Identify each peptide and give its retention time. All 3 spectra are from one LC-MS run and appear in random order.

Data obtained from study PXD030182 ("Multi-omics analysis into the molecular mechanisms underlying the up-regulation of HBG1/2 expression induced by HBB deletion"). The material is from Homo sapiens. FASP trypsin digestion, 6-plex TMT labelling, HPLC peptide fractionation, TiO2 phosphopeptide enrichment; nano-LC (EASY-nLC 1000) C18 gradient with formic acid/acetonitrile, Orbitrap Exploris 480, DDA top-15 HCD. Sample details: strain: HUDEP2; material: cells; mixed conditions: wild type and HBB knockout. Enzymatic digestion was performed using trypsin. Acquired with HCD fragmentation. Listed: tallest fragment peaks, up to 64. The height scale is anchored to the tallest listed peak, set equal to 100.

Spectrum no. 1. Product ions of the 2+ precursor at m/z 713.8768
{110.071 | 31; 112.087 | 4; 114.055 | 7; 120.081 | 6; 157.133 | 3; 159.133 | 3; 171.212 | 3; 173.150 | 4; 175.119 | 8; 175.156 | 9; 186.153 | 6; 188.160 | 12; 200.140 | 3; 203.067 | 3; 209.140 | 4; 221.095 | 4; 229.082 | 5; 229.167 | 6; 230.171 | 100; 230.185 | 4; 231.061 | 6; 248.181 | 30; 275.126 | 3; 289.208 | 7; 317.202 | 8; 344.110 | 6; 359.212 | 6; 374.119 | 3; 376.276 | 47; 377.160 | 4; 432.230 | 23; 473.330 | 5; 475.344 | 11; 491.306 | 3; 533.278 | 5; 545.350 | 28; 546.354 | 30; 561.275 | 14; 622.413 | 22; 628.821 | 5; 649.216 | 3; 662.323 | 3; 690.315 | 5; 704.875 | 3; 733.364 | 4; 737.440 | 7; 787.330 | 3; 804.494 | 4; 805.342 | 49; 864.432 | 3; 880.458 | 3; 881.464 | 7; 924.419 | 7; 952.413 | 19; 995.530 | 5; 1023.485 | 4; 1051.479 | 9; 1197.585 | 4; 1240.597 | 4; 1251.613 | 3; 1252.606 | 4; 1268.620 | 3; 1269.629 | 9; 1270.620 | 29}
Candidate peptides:
1. [+229.1629]-SDEEDFVK[+229.1629]	0.99
Labelled peaks: 376.276 -> y(1), 475.344 -> y(2), 622.413 -> y(3), 737.440 -> y(4), 995.530 -> y(6), 317.202 -> b(1), 432.230 -> b(2), 561.275 -> b(3), 690.315 -> b(4), 805.342 -> b(5), 952.413 -> b(6), 1051.479 -> b(7), 787.330 -> b(5)-18, 289.208 -> a(1), 533.278 -> a(3), 662.323 -> a(4), 924.419 -> a(6), 1023.485 -> a(7), 704.875 -> precursor-18^2, 374.119 -> int DEE, 120.081 -> imm F, 230.171 -> cleaved tag
RT (min): 58.6

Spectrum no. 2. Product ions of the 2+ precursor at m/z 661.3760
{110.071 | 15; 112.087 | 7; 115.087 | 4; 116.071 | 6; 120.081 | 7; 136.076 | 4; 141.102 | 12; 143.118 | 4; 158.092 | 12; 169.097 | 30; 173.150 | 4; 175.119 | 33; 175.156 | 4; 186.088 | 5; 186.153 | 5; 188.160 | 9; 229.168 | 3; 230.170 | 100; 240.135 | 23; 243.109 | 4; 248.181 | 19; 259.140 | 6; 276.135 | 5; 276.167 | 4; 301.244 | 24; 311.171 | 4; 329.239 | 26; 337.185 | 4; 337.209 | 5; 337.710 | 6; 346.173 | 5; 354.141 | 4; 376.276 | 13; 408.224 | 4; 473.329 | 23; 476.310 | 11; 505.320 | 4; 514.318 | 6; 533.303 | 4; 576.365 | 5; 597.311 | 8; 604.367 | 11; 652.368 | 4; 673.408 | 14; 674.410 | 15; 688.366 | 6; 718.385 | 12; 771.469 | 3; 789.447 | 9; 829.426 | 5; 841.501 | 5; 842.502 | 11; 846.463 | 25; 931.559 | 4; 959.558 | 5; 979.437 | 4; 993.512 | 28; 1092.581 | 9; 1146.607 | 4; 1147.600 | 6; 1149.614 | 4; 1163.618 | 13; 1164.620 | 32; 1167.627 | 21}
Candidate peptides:
1. [+229.1629]-VFQGQGLSTR	0.99
Labelled peaks: 175.119 -> y(1), 276.167 -> y(2), 533.303 -> y(5), 718.385 -> y(7), 993.512 -> y(9), 329.239 -> b(1), 476.310 -> b(2), 604.367 -> b(3), 789.447 -> b(5), 846.463 -> b(6), 959.558 -> b(7), 158.092 -> y(1)-17, 259.140 -> y(2)-17, 346.173 -> y(3)-17, 301.244 -> a(1), 931.559 -> a(7), 652.368 -> precursor-18^2, 243.109 -> int GQG, 112.087 -> imm R-17, 120.081 -> imm F, 230.170 -> cleaved tag
RT (min): 58.5

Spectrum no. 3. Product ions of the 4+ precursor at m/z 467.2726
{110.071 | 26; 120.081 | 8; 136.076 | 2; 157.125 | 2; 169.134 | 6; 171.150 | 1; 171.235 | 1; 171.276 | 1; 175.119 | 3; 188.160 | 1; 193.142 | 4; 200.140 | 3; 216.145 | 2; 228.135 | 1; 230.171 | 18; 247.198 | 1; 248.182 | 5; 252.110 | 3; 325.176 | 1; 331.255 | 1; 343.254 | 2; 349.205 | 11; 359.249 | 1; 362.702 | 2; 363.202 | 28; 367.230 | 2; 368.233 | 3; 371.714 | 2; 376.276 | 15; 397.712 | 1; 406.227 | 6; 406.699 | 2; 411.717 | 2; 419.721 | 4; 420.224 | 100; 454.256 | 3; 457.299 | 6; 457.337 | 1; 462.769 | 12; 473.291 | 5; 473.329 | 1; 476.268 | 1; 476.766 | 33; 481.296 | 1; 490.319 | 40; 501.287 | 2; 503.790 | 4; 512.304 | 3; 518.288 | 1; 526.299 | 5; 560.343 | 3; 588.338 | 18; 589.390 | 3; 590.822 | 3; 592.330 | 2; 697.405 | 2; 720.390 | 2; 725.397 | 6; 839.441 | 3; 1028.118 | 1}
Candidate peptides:
1. [+229.1629]-LNMHNLVEPVNK[+229.1629]	0.99
Labelled peaks: 376.276 -> y(1), 490.319 -> y(2), 589.390 -> y(3), 343.254 -> b(1), 457.299 -> b(2), 588.338 -> b(3), 725.397 -> b(4), 363.202 -> b(4)^2, 839.441 -> b(5), 420.224 -> b(5)^2, 476.766 -> b(6)^2, 526.299 -> b(7)^2, 590.822 -> b(8)^2, 359.249 -> y(1)-17, 473.291 -> y(2)-17, 560.343 -> a(3), 697.405 -> a(4), 462.769 -> precursor-18^4, 200.140 -> int NL-28, 228.135 -> int NL, 252.110 -> int HN, 110.071 -> imm H, 230.171 -> cleaved tag
RT (min): 79.0